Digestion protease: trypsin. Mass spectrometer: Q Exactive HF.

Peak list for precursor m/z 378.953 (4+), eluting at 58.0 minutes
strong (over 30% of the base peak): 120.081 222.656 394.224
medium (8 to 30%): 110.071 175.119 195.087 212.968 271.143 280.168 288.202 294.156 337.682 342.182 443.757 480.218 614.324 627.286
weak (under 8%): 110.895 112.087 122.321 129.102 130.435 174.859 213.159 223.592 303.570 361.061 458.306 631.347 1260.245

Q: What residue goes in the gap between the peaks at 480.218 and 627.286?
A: The difference is 147.068, which corresponds to phenylalanine (F), residue mass 147.068.

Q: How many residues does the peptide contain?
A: A total of 13 residues.

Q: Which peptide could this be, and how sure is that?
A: GHVADFVLDDLRR [high]

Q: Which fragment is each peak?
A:
m/z 394.224: y6^2
m/z 120.081: immonium F
m/z 222.656: y3^2
m/z 443.757: y7^2
m/z 280.168: y4^2
m/z 175.119: y1
m/z 627.286: b6
m/z 480.218: b5
m/z 195.087: b2
m/z 337.682: y5^2
m/z 110.071: immonium H
m/z 294.156: b3
m/z 112.087: immonium R-NH3
m/z 213.159: VL internal

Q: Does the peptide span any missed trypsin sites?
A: 1 missed: after R12.

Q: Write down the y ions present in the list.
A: y1, y3, y4, y5, y6 and y7.

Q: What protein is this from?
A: Ketohexokinase (Fructokinase) (KHK, Q0II75), residues 66 to 78.

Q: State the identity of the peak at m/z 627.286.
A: At m/z 627.286 the ion is b6, which denotes the first 6 residues (GHVADF), charge 1+.